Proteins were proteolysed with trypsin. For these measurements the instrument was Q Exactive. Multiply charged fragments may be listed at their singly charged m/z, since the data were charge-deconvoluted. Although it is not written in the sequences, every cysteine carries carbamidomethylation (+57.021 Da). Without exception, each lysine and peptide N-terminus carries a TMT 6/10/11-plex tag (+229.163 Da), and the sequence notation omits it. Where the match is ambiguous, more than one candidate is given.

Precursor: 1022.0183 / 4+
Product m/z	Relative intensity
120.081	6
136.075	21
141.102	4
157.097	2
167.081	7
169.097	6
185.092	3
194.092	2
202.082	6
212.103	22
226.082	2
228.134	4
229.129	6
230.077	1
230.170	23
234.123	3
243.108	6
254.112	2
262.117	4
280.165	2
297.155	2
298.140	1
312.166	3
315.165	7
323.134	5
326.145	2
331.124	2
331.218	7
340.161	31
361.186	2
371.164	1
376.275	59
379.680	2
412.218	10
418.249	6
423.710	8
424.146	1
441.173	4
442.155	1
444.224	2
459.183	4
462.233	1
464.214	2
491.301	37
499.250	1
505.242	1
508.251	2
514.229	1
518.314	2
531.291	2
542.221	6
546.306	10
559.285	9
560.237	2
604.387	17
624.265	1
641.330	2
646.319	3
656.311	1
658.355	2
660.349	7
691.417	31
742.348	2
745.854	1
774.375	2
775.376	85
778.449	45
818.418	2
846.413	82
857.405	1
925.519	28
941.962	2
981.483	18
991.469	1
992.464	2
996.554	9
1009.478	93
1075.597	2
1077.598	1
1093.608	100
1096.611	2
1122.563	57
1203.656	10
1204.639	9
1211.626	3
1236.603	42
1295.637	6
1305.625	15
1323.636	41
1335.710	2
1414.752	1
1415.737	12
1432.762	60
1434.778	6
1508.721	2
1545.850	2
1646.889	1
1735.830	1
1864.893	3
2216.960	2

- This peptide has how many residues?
  Length: 33 residues.

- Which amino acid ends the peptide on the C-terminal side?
  It is lysine (K).

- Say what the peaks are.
  376.28 is y1 +K, 491.30 is y2 +D, 604.39 is y3 +I, 691.42 is y4 +S, 778.45 is y5 +S, 925.52 is y6 +F, 996.55 is y7 +A, 1093.61 is y8 +P, 1335.71 is y10 +NQ, 1432.76 is y11 +P, 1545.85 is y12 +L, 1646.89 is y13 +T, 331.22 is b1 +T, 418.25 is b2 +S, 546.31 is b3 +Q, 660.35 is b4 +N, 775.38 is b5 +D, 846.41 is b6 +A, 1009.48 is b7 +Y, 1122.56 is b8 +L, 1236.60 is b9 +N, 1323.64 is b10 +S, 1075.60 is y8-H2O, 1203.66 is y9-H2O, 1204.64 is y9-NH3, 1414.75 is y11-H2O, 1415.74 is y11-NH3, 991.47 is b7-H2O, 1305.63 is b10-H2O, 1864.89 is b15-NH3, 518.31 is a3, 818.42 is a6, 981.48 is a7, 1295.64 is a10, 141.10 is PA-CO internal, 157.10 is SP-CO internal, 167.08 is SP-H2O internal, 169.10 is PA internal, 185.09 is SP internal, 202.08 is NS internal, 212.10 is PN internal, 228.13 is LN internal, 230.08 is ND internal, 234.12 is NF-CO internal, 243.11 is QN internal, 262.12 is NF internal, 297.16 is QPA internal, 315.17 is LNS internal, 331.12 is TDN internal, 340.16 is PNQ internal, 361.19 is NFV internal, 412.22 is LNSP internal, 444.22 is QPAF internal, 459.18 is TDNQ internal, 462.23 is AYLN internal, 508.25 is PNQPA internal, 559.29 is PSLNF internal, 658.36 is PSLNFV internal, 120.08 is imm F, 136.08 is imm Y, 230.17 is intact tag, 992.46 is b7-H2O M+1

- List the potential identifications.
  #1 TSQNDAYLNSPSLNFVTDNQTLPNQPAFSSIDK, probability 99%